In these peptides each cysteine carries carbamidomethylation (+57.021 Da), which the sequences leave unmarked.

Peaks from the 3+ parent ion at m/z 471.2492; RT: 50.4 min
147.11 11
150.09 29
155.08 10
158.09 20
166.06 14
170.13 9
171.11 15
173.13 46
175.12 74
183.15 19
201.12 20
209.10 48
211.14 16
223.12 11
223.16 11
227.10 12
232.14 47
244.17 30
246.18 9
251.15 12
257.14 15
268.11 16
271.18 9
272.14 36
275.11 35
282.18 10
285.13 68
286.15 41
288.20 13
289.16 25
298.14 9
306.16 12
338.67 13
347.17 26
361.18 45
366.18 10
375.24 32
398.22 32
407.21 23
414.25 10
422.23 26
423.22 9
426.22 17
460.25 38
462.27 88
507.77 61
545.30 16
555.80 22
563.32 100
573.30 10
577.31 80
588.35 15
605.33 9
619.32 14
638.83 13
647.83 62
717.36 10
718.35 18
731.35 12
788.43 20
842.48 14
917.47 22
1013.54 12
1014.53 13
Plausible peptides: {"FHLPEAEKLN[Deamidated]GR": "99%"}
Elemental formula: C63H98N18O19 | Matched intensity: 31% | Bond coverage: 10 of 11 | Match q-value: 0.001
Identified fragments:
y(1)-NH3	158.09
y(1)	175.12
y(2)	232.14
a(2)	257.14
b(2)	285.13
int PEA	298.14
y(3)	347.17
b(3)	398.22
y(11)³⁺	422.23
y(4)	460.25
y(9)²⁺	507.77
y(10)-NH3²⁺	555.80
y(5)	588.35
y(7)	788.43
y(8)	917.47
y(9)	1014.53

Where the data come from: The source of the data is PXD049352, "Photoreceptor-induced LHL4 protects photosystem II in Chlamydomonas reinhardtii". Species sampled: Chlamydomonas reinhardtii. Cleaved with trypsin. The measurements were made on Orbitrap Exploris 480.